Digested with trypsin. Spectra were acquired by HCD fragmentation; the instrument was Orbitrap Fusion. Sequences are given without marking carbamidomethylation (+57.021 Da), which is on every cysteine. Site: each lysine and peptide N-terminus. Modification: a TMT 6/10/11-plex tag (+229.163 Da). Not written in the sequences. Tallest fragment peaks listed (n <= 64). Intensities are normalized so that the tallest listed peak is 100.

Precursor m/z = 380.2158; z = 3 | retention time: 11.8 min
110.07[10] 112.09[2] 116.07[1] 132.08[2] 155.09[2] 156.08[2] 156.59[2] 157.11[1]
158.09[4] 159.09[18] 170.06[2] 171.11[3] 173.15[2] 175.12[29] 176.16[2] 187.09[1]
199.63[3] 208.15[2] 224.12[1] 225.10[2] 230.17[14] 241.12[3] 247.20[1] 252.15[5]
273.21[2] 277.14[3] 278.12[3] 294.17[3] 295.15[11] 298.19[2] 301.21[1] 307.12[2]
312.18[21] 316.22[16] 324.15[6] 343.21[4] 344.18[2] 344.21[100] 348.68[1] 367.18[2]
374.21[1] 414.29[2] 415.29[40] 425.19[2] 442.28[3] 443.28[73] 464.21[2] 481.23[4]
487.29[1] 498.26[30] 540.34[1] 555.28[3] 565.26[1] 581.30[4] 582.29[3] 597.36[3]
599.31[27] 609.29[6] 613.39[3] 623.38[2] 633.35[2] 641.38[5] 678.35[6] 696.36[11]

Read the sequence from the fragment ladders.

The 3+ precursor ion, m/z 380.2158, has neutral mass 1137.626 Da.

Series: y; read from: C-terminus; start: water plus a proton (19.018):
y1 175.12: +156.10 = R
y2 312.18: +137.06 = H
y3 498.26: +186.08 = W
y4 599.31: +101.05 = T
y5 696.36: +97.05 = P
Last y ion to MH+: 442.27 = maybe G + R, or N + V, after taking off the terminal +229.16; order not shown

b series, reading in from the N-terminus, initial value a proton (1.007):
b1 344.21: +343.20 = N with the terminal +229.16
b2 443.28: +99.07 = V
b4 641.38: +198.10 = maybe P + T; order not shown
Beyond the last b ion, up to the whole peptide (MH+, less water): 479.24 = an unassigned stretch

Match: NVPTWHR, calculated mass 1137.625 Da.

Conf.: confident, 99%
Peak assignments: b1 at 344.21; b2 at 443.28; a2 at 415.29; y3 at 498.26; y1 at 175.12; y4 at 599.31; y2 at 312.18; imm(W) at 159.09; a1 at 316.22; tag ion at 230.17; y5 at 696.36; y2-NH3 at 295.15; imm(H) at 110.07; y5-H2O at 678.35; WH internal at 324.15; b4 at 641.38; y3-NH3 at 481.23; y1-NH3 at 158.09; y4-H2O at 581.30; y3-NH3 2+ at 241.12; a4 at 613.39; y2-H2O at 294.17; b4-H2O at 623.38; TWH internal at 425.19; y2 2+ at 156.59; imm(R-NH3) at 112.09; y5 2+ at 348.68; y1-H2O at 157.11; p-H2O 3+ at 374.21